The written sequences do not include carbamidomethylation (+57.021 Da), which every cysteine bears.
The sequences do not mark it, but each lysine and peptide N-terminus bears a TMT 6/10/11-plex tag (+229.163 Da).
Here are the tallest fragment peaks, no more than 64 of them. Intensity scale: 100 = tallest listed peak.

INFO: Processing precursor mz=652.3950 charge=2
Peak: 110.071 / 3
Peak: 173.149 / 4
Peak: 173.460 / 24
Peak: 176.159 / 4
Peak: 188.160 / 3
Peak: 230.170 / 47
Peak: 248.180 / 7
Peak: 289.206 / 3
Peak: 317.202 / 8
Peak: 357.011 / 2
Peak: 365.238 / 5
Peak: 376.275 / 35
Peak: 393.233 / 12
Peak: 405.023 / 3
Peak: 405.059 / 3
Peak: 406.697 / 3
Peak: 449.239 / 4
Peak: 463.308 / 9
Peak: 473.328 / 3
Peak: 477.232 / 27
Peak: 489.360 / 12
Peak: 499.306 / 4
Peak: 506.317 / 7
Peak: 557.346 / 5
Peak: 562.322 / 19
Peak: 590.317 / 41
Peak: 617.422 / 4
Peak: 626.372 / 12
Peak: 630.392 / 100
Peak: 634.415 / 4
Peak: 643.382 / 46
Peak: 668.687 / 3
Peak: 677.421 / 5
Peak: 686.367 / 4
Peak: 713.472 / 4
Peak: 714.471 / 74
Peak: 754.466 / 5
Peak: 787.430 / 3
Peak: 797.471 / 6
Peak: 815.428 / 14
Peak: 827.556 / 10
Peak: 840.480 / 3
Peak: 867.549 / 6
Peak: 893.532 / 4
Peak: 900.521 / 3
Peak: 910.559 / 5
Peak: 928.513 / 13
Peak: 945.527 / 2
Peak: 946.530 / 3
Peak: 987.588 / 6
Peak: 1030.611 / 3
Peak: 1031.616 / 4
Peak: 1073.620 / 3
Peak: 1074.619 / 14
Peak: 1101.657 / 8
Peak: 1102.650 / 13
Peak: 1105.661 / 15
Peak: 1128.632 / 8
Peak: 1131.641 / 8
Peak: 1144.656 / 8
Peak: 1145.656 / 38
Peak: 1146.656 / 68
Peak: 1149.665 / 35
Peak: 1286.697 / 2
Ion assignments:
376.275 → y1
489.360 → y2
617.422 → y3
714.471 → y4
827.556 → y5
987.588 → y6
317.202 → b1
477.232 → b2
590.317 → b3
815.428 → b5
928.513 → b6
289.206 → a1
449.239 → a2
562.322 → a3
787.430 → a5
900.521 → a6
643.382 → parent-H2O++
230.170 → tag ion
Ranked matches:
1. SCLPQIK [confident, 99%]
Monoisotopic mass: 1302.7735 Da
Intensity explained: 43%
Bonds covered: 6 of 6
Protein match: Copine-3 (CPNE3, O75131)
Position in protein: 384-390
Species: Homo sapiens
Neutral mass: 1302.775 Da
Stretches of unproven order: none

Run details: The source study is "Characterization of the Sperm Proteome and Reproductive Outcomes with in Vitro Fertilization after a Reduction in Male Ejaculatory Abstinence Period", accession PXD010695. The sample is from Homo sapiens. Sample details: material: sperm from semen; clinical group: normal. Enzyme used for proteolysis: trypsin. Mass spectrometer: Orbitrap Fusion. Fragmentation method: HCD.